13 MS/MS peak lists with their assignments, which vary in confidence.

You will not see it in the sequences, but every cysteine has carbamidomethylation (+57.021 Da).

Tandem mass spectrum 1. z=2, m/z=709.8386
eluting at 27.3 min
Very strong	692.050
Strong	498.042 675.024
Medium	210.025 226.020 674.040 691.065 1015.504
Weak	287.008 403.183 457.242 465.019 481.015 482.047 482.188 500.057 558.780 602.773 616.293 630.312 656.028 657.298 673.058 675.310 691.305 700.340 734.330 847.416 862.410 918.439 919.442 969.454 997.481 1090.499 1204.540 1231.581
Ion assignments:
457.242 → y3+ +YFK
862.410 → y6+ +YQN
1090.499 → y8+ +NN
1204.540 → y9+ +N
602.773 → y9++
Best candidate: TINNNYQNYFK
Certainty: very likely, 90%
PTMs: none

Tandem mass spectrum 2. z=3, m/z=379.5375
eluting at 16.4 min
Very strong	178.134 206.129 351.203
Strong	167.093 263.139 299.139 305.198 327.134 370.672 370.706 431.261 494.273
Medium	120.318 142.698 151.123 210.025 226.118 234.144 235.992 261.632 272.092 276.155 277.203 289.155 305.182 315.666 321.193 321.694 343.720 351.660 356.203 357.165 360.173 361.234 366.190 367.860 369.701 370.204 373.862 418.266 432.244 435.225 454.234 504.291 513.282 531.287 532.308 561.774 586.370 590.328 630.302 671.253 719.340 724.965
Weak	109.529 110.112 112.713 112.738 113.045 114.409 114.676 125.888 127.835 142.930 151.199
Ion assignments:
234.144 → y2+ +SK
305.182 → y3+ +A
418.266 → y4+ +I
532.308 → y5+ +N
454.234 → y8++ +DM[+15.9949]I
719.340 → b6+
360.173 → b6++
351.660 → b6-NH3++
373.862 → parent-NH3+++
Best candidate: TKDM[+15.9949]INIASK
Certainty: very likely, 90%
PTMs: oxidation on M4

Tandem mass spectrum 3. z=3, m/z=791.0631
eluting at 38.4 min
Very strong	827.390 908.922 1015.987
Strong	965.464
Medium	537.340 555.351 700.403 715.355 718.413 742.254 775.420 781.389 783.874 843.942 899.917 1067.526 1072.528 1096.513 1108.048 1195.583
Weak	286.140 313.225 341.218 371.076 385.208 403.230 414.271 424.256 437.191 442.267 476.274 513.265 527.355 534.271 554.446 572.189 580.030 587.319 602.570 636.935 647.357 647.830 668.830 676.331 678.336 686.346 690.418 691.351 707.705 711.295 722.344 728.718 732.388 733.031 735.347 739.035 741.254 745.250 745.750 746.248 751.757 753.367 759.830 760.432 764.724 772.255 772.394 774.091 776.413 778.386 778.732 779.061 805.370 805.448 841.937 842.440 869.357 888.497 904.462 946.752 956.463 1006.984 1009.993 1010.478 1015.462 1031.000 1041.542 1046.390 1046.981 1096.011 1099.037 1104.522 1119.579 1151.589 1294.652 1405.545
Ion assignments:
732.388 → y6+
735.347 → y12++
783.874 → y13++ +P
827.390 → y14++ +S
908.922 → y15++ +Y
965.464 → y16++ +L
1015.987 → y17++ +T
1072.528 → y18++ +I
715.355 → y18+++
1108.048 → y19++ +A
739.035 → y19+++
341.218 → b4+
442.267 → b5+ +T
555.351 → b6+ +L
718.413 → b7+ +Y
805.448 → b8+ +S
1099.037 → b20++
668.830 → y11-H2O++
899.917 → y15-H2O++
956.463 → y16-H2O++
1006.984 → y17-H2O++
424.256 → b5-H2O+
537.340 → b6-H2O+
700.403 → b7-H2O+
313.225 → a4+
414.271 → a5+
527.355 → a6+
690.418 → a7+
Best candidate: GVAITLYSPDEEHNISLIEDR
Certainty: near certain, 99%
PTMs: none

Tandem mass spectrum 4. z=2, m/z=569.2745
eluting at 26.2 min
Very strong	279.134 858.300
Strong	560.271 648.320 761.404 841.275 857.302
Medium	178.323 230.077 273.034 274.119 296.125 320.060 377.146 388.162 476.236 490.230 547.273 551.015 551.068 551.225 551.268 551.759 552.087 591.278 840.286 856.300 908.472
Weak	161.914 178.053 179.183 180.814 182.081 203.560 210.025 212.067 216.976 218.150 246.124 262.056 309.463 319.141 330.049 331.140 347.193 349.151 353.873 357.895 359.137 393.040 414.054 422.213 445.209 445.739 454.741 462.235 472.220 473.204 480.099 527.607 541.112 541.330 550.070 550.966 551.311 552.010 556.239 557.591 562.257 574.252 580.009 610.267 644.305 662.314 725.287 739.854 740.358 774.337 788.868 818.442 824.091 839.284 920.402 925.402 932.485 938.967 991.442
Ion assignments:
218.150 → y2+ +AK
347.193 → y3+ +E
476.236 → y4+ +E
547.273 → y5+ +A
648.320 → y6+ +T
761.404 → y7+ +L
908.472 → y8+ +F
454.741 → y8++
230.077 → b2+ +DN
377.146 → b3+ +F
490.230 → b4+ +L
591.278 → b5+ +T
662.314 → b6+ +A
920.402 → b8+ +EE
991.442 → b9+ +A
445.739 → y8-H2O++
212.067 → b2-H2O+
359.137 → b3-H2O+
472.220 → b4-H2O+
473.204 → b4-NH3+
574.252 → b5-NH3+
644.305 → b6-H2O+
774.337 → b7-NH3+
349.151 → a3+
462.235 → a4+
560.271 → parent-H2O++
Best candidate: DNFLTAEEAK
Certainty: near certain, 99%
PTMs: none

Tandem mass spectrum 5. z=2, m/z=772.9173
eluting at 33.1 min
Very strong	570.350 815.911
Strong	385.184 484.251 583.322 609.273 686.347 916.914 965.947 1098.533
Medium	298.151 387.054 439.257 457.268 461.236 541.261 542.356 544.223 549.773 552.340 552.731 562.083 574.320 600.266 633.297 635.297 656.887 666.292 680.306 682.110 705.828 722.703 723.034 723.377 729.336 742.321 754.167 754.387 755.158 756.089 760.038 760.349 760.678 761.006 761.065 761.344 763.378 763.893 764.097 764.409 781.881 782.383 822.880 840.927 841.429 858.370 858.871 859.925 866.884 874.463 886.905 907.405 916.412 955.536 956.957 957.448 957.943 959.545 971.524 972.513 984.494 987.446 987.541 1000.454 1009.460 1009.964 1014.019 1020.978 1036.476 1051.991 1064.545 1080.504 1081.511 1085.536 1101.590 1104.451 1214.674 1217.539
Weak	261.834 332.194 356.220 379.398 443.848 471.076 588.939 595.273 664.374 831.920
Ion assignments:
332.194 → y3+ +NAK
461.236 → y4+ +E
574.320 → y5+ +I
874.463 → y8+ +NSV
987.541 → y9+ +I
1101.590 → y10+ +N
1214.674 → y11+ +L
971.524 → b9+
541.261 → b5-NH3+
764.409 → parent-NH3++
Best candidate: TTQLNINSVIENAK
Certainty: very likely, 90%
PTMs: none

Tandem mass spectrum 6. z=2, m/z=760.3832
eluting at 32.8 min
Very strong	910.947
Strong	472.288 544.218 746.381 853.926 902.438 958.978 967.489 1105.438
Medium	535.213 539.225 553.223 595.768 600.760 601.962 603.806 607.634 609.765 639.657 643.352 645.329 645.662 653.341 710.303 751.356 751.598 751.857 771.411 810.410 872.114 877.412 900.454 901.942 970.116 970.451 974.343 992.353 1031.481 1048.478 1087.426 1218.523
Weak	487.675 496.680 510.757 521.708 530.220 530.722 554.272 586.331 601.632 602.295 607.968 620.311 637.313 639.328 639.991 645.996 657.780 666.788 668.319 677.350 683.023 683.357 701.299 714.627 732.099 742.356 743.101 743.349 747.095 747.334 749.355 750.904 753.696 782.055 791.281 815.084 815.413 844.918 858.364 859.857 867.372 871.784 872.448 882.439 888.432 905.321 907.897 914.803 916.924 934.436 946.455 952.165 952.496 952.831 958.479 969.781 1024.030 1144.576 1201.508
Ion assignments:
472.288 → y4+
586.331 → y5+ +N
643.352 → y6+ +G
771.411 → y7+ +Q
900.454 → y8+ +E
1144.576 → y10+ +LM
637.313 → y11++ +E
620.311 → b5+
749.355 → b6+ +E
877.412 → b7+ +Q
934.436 → b8+ +G
1048.478 → b9+ +N
882.439 → y8-H2O+
602.295 → b5-H2O+
Best candidate: FVELMEQGNPSLR
Certainty: very likely, 90%
PTMs: none

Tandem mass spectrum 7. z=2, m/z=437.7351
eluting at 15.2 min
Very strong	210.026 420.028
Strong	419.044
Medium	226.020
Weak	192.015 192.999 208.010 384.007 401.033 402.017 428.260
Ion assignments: -
Best candidate: INIDGSQK
Certainty: toss-up, 60%

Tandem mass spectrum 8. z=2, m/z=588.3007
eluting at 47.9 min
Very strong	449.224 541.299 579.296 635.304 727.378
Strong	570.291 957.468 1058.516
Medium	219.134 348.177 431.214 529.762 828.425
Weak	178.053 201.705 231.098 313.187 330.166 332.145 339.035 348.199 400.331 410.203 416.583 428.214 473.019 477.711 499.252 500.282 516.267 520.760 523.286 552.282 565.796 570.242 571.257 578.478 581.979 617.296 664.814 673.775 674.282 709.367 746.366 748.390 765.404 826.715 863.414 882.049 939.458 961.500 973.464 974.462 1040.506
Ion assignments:
219.134 → y2+ +TV
348.177 → y3+ +E
449.224 → y4+ +T
635.304 → y5+ +W
748.390 → y6+ +I
863.414 → y7+ +D
313.187 → b4+
428.214 → b5+ +D
541.299 → b6+ +I
727.378 → b7+ +W
828.425 → b8+ +T
957.468 → b9+ +E
1058.516 → b10+ +T
330.166 → y3-H2O+
431.214 → y4-H2O+
617.296 → y5-H2O+
973.464 → y9-H2O+
410.203 → b5-H2O+
523.286 → b6-H2O+
709.367 → b7-H2O+
939.458 → b9-H2O+
1040.506 → b10-H2O+
579.296 → parent-H2O++
231.098 → internal-TE
332.145 → internal-TET
Best candidate: ALGADIWTETV
Certainty: near certain, 99%
PTMs: none

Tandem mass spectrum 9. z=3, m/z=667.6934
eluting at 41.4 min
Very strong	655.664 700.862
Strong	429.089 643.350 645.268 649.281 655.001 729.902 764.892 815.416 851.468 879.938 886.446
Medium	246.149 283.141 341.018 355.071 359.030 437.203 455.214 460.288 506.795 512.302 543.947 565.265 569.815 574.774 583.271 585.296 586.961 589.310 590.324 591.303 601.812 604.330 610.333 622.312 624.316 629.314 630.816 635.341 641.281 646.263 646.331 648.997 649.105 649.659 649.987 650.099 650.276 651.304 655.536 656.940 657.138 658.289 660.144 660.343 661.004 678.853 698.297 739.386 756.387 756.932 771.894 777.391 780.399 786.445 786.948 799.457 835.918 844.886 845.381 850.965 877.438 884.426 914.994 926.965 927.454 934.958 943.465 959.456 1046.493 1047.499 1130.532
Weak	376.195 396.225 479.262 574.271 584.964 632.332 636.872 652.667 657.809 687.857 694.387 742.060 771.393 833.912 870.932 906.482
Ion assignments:
799.457 → y7+
506.795 → y9++ +GR
636.872 → y11++ +FL
694.387 → y12++ +D
729.902 → y13++ +A
786.445 → y14++ +L
850.965 → y15++ +E
914.994 → y16++ +Q
610.333 → y16+++
601.812 → b11++
906.482 → y16-NH3++
283.141 → b3-H2O+
786.948 → y14++ isotope
851.468 → y15++ isotope
Best candidate: TAQELADFLGRPVDEIVK
Certainty: very likely, 90%
PTMs: none

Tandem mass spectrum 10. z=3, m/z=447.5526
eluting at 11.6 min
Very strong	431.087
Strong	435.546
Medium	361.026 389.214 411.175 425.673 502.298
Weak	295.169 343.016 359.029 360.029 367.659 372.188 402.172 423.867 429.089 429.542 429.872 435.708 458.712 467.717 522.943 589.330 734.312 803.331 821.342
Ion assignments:
389.214 → y3+ +QNK
502.298 → y4+ +L
589.330 → y5+ +S
295.169 → y5++
372.188 → y3-NH3+
734.312 → b6-H2O+
367.659 → b6-H2O++
821.342 → b7-H2O+
411.175 → b7-H2O++
467.717 → b8-H2O++
Best candidate: ELHEQDSLQNK
Certainty: very likely, 90%
PTMs: none

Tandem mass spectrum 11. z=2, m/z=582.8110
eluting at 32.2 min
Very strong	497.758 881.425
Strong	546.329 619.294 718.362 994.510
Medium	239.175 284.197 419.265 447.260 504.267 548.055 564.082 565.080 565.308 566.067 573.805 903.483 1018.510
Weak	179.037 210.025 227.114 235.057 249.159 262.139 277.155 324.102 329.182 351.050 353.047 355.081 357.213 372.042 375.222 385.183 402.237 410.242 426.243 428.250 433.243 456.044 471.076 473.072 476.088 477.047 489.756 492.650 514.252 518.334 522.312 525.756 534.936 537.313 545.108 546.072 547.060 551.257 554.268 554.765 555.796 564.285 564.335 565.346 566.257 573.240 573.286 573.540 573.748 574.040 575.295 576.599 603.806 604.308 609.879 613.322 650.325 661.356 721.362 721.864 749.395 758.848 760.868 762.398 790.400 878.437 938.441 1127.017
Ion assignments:
262.139 → y2+ +DK
375.222 → y3+ +I
504.267 → y4+ +E
619.294 → y5+ +D
718.362 → y6+ +V
881.425 → y7+ +Y
994.510 → y8+ +I
497.758 → y8++
284.197 → b3+ +GII
447.260 → b4+ +Y
546.329 → b5+ +V
661.356 → b6+ +D
790.400 → b7+ +E
903.483 → b8+ +I
1018.510 → b9+ +D
357.213 → y3-H2O+
419.265 → a4+
518.334 → a5+
762.398 → a7+
573.805 → parent-H2O++
249.159 → internal-IY-CO
277.155 → internal-IY
Best candidate: GIIYVDEIDK
Certainty: near certain, 99%
PTMs: none

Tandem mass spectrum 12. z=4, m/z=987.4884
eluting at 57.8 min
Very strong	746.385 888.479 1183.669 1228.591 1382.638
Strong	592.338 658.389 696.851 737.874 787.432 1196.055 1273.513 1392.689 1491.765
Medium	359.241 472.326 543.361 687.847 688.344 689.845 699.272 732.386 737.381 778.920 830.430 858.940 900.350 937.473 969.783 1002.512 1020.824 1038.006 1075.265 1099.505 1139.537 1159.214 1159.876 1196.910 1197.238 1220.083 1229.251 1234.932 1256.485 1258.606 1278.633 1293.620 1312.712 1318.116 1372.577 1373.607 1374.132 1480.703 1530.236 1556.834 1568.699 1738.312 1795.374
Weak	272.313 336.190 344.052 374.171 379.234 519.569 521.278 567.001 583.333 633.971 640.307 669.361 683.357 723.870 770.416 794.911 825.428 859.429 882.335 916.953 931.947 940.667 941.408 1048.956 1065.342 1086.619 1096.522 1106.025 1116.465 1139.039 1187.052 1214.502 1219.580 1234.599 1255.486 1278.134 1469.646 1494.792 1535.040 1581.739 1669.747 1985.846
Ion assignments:
359.241 → y3+ +IAR
472.326 → y4+ +I
543.361 → y5+ +A
658.389 → y6+ +D
787.432 → y7+ +E
888.479 → y8+ +T
1086.619 → y10+ +VV
1183.669 → y11+ +P
592.338 → y11++
1312.712 → y12+ +E
1556.834 → y14+ +PF
778.920 → y14++
1228.591 → y23++
1278.134 → y24++ +V
669.361 → b7+
1293.620 → b12+
1392.689 → b13+ +V
696.851 → b13++
1491.765 → b14+ +V
746.385 → b14++
794.911 → b15++ +P
830.430 → b16++ +A
858.940 → b17++ +G
1038.006 → b20++ +DGW
1139.039 → b22++ +DS
1196.055 → b23++ +N
1318.116 → b25++ +PF
1382.638 → b26++ +E
1480.703 → b28++ +PV
1530.236 → b29++ +V
1738.312 → b33++
583.333 → y11-H2O++
1219.580 → y23-H2O++
1220.083 → y23-NH3++
687.847 → b13-H2O++
688.344 → b13-NH3++
737.381 → b14-H2O++
737.874 → b14-NH3++
1187.052 → b23-H2O++
1374.132 → b26-NH3++
374.171 → internal-PFE
1139.537 → b22++ isotope
Best candidate: GNDVLGILCHVDVVPAGDGWDSNPFEPVVTEDAIIAR
Certainty: near certain, 99%
PTMs: only the fixed ones

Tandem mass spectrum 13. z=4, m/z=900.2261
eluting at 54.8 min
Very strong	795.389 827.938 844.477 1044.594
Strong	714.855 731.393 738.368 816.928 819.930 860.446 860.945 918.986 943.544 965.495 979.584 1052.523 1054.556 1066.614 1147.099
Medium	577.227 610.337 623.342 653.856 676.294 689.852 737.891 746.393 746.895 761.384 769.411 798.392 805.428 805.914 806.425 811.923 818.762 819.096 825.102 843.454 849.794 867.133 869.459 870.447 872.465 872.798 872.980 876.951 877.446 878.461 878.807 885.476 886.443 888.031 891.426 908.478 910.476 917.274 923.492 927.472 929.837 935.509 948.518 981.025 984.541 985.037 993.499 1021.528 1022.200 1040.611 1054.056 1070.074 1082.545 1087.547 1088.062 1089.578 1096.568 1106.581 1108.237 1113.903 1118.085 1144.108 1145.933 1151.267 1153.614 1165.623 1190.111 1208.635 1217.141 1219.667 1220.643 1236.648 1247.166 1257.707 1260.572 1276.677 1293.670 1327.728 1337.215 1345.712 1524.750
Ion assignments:
623.342 → y5+
738.368 → y6+ +D
795.389 → y7+ +G
908.478 → y8+ +I
965.495 → y9+ +G
1052.523 → y10+ +S
1293.670 → y12+ +QL
872.980 → y16++
923.492 → y17++ +T
1054.056 → y19++ +FN
1089.578 → y20++ +A
1118.085 → y21++ +G
1190.111 → y23++ +SG
993.499 → b9+
1106.581 → b10+ +I
1219.667 → b11+ +L
610.337 → b11++
653.856 → b12++ +S
746.393 → b15++ +GGA
819.930 → b16++ +F
876.951 → b17++ +N
927.472 → b18++ +T
1096.568 → b21++ +PQL
1217.141 → b23++ +LQ
1345.712 → b26++ +LSG
1088.062 → b21-NH3++
1144.108 → b22-H2O++
1208.635 → b23-NH3++
746.895 → b15++ isotope
877.446 → b17++ isotope
1054.556 → y19++ isotope
Best candidate: LHTIDANEVILSGGAFNTPQLLQLSGIGDSEFLK
Certainty: near certain, 99%
PTMs: none

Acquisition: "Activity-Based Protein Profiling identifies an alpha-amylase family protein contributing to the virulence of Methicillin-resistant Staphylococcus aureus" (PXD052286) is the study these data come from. Species sampled: Staphylococcus aureus. Conditions of this sample: strain: USA300 JE2; material: cells; medium: tryptic soy agar with 100 mM MgCl2; time: 24 h growth; extract: streptavidin enrichment of probe-labelled proteins. Enzyme used for proteolysis: trypsin. For these measurements the instrument was LTQ Orbitrap and fragmentation was done by CID.